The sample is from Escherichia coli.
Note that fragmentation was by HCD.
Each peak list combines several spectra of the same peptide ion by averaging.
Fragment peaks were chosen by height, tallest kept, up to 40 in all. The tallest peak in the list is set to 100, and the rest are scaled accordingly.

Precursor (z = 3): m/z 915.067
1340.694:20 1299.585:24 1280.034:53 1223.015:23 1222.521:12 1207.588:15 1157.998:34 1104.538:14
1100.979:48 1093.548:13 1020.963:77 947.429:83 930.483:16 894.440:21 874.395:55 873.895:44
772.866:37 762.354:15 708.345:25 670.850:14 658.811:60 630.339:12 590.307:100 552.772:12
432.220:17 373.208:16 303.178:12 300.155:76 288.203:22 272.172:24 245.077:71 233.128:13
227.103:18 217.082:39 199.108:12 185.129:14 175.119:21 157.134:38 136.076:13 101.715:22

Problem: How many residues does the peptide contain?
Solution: 23 residues.

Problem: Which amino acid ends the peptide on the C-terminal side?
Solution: Residue: arginine (R).

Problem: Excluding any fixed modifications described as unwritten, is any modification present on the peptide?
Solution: Yes, namely carbamidomethylation on C6 and carbamidomethylation on C19.

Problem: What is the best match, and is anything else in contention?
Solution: AIDENC(cam)FFSDEVPDRWGDC(cam)IAAR, 0.99

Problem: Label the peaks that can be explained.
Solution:
590.307  y5
947.429  y16++
1020.963  y17++
300.155  b3
245.077  internal DE
658.811  y11++
874.395  y15++ iso1
1280.034  y21++
1100.979  y18++
873.895  y15++
217.082  internal DE-CO
157.134  a2
772.866  y13++
1157.998  y19++
708.345  y12++
1299.585  y11-NH3
1223.015  y20++ iso1
175.119  y1
762.354  y7
185.129  b2
1104.538  y9
552.772  y9++
1222.521  y20++

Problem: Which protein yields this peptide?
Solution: Diguanylate cyclase DgcP (dgcP, P76245), residues 80 to 102.

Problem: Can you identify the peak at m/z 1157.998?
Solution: What appears at m/z 1157.998 is y19++, namely the last 19 residues (NCFFSDEVPDRWGDCIAAR), charge 2+.

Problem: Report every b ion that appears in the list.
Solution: b2 and b3.

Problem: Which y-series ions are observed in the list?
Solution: y1, y5, y7, y9, y11, y12, y13, y15, y16, y17, y18, y19, y20 and y21.